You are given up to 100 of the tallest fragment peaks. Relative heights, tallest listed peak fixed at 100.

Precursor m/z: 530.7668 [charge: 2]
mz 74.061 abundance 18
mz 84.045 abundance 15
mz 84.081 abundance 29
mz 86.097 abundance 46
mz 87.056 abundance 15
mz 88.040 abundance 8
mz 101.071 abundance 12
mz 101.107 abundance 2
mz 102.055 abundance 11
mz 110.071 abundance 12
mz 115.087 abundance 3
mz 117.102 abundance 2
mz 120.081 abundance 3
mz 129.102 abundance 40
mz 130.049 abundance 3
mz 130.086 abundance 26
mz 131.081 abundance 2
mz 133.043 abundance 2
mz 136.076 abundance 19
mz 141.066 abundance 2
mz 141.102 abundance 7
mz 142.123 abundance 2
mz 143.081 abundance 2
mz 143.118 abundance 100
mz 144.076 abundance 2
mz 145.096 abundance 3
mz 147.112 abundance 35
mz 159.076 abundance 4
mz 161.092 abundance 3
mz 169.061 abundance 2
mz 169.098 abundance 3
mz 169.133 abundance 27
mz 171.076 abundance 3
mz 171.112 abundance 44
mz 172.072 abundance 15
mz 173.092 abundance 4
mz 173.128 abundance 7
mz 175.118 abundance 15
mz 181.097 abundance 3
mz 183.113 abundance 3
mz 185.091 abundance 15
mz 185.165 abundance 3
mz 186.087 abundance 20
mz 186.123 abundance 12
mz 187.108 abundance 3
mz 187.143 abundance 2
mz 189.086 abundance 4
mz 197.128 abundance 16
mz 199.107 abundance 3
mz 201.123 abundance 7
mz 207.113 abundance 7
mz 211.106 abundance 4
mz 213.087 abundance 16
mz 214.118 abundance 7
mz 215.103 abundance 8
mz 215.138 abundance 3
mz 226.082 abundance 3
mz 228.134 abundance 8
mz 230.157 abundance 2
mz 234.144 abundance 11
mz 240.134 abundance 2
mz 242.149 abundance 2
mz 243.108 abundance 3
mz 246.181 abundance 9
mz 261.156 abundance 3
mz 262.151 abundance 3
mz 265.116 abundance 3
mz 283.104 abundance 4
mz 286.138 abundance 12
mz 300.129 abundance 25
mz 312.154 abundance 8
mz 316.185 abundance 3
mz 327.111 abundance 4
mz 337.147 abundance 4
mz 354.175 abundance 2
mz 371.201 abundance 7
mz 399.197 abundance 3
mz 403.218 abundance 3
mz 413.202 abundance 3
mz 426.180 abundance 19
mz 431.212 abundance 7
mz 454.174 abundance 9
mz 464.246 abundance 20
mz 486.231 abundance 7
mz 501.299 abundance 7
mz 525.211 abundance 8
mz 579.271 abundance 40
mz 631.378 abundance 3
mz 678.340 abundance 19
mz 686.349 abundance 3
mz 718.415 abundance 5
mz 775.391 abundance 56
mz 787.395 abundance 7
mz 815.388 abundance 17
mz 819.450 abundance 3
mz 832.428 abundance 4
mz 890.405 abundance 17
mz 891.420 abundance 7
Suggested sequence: AVDPVDTTSR
Match probability: 99%
PTMs: none
Calculated monoisotopic mass: 1059.5197 Da
Precursor mass error: -0.6 ppm
Intensity explained: 32%
Bonds covered: 7 of 9
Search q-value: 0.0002
Taxon: Danio rerio
Precursor neutral mass: 1059.519 Da
Fragment assignments:
| m/z | ion |
|---|---|
| 74.06 | immonium T |
| 88.04 | immonium D |
| 143.12 | a2 |
| 171.11 | b2 |
| 175.12 | y1 |
| 262.15 | y2 |
| 286.14 | b3 |
| 312.15 | VDP internal |
| 413.20 | PVDT internal |
| 464.25 | y4 |
| 579.27 | y5 |
| 678.34 | y6 |
| 775.39 | y7 |

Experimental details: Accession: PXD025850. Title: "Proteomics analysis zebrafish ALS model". Source species: Danio rerio. Larvae lysed, TCA/acetone precipitation, urea, DTT reduction, iodoacetamide alkylation, trypsin digestion, C18 ZipTip cleanup; Easy-nLC II nanoLC on C18 column coupled to Q Exactive, data-dependent top17, 140 min gradient. Recorded for this sample: material: whole larvae; time: 6 days post fertilization. Enzyme: trypsin. MS used: Q Exactive.